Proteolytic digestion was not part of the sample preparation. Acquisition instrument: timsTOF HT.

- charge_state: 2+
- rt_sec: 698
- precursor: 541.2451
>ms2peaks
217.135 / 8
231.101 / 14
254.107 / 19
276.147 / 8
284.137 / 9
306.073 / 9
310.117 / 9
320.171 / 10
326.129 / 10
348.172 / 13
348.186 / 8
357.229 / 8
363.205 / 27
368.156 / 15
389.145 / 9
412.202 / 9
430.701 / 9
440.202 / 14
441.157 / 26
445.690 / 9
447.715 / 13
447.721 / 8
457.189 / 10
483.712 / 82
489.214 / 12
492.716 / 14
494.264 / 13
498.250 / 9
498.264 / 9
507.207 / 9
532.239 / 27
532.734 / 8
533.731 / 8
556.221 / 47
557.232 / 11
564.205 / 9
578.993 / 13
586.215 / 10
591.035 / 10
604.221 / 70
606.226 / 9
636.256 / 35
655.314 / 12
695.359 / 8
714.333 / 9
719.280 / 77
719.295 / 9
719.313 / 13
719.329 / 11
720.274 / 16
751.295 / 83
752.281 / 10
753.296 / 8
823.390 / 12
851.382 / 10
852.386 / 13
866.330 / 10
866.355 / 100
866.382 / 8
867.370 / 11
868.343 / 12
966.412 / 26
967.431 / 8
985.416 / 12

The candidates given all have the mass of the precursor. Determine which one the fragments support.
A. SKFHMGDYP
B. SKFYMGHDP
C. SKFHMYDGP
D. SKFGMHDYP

SKFYMGHDP, candidate B. Match counts for b and y ions: 5 for A, 10 for B, 5 for C and 5 for D.

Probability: 99%
Fragment annotation: 231.10 -> y2; 368.16 -> y3; 556.22 -> y5; 719.28 -> y6; 866.36 -> y7; 363.21 -> b3; 714.33 -> b6; 851.38 -> b7; 966.41 -> b8; 483.71 -> b8++; 489.21 -> y8-NH3++; 823.39 -> a7; 532.24 -> prec-H2O++; 532.73 -> prec-NH3++; 310.12 -> internal GHD; 326.13 -> internal MGH; 441.16 -> internal MGHD